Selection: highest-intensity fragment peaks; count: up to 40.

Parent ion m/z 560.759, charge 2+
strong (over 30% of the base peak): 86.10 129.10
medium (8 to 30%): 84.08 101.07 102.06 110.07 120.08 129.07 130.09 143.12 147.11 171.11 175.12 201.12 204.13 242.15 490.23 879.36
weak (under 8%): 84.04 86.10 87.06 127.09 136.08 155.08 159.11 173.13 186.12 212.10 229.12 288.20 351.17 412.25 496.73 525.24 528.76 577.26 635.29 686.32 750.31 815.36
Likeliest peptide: AGLEDHFM(+15.99)GK
Certainty: confident
Mods: oxidation on M8 | Monoisotopic mass: 1119.5019 Da | Bond coverage: 8 of 9 | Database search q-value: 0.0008 | From protein: Ethanolamine ammonia-lyase large subunit (eutB, E6MIA1) | Protein positions: 345-354 | Order taken from the database: H6-F7
Peak identities: 84.04 = immonium E-H2O; 84.08 = immonium K-NH3; 86.10 = immonium L/I; 101.07 = a2; 102.06 = immonium E; 110.07 = immonium H; 120.08 = immonium F; 129.07 = b2; 129.10 = y1-H2O; 130.09 = y1-NH3; 143.12 = int(GL-CO); 147.11 = y1; 171.11 = int(GL); 186.12 = y2-H2O; 204.13 = y2; 242.15 = b3; 351.17 = y3; 496.73 = y8++; 525.24 = y9++; 528.76 = parent-CH4SO++; 635.29 = y5; 686.32 = y6-CH4SO; 750.31 = y6; 815.36 = y7-CH4SO; 879.36 = y7

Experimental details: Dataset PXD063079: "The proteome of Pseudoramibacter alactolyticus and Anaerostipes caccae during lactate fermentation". The study covers Anaerostipes caccae and Pseudoramibacter alactolyticus. Recorded for this sample: material: cells; time: mid-exponential phase. The proteins underwent trypsin digestion. Fragmentation: HCD; instrument: Q Exactive.